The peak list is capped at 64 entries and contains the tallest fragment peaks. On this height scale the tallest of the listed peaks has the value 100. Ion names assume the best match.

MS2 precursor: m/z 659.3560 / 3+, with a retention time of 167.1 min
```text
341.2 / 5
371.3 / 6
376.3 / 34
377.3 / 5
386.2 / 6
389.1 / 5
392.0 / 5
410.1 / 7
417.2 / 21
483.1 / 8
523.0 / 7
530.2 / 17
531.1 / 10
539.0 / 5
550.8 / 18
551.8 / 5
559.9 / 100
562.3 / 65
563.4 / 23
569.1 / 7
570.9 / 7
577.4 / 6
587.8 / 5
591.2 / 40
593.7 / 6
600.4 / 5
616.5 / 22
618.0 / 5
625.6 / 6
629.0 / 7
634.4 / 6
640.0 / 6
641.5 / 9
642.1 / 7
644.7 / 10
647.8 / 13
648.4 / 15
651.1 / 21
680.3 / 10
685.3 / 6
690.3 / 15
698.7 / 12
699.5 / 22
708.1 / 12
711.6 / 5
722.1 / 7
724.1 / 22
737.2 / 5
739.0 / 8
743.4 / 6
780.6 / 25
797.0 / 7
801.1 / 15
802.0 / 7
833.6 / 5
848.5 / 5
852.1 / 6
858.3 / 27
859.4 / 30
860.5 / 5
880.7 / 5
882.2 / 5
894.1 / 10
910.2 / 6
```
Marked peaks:
mz,ion
376.3,y_1
562.3,y_2
559.9,y_8++
616.5,y_9++
680.3,y_10++
724.1,y_11++
780.6,y_12++
894.1,y_14++
417.2,b_3
530.2,b_4
591.2,b_11++
708.1,b_13++
801.1,b_14++
550.8,y_8-H2O++
377.3,y_1 isotope
563.4,y_2 isotope
Top candidate: [+42.0106]-M[+15.9949]QVLSQLPGPASFWK[+229.1629], probability 0.99
Precursor mass error: +1.1 ppm | Backbone bonds with an ion: 9 of 14 | Protein's organism: Paratrimastix pyriformis

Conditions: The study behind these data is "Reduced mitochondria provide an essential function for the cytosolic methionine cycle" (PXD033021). The specimen is from Paratrimastix pyriformis. Experimental condition: material: cells; tmt channels: differential centrifugation subcellular fractions (LOPIT). The peptides come from proteins digested with trypsin. Acquisition: CID on Orbitrap Fusion. Fragment m/z values are accurate only to about 0.5.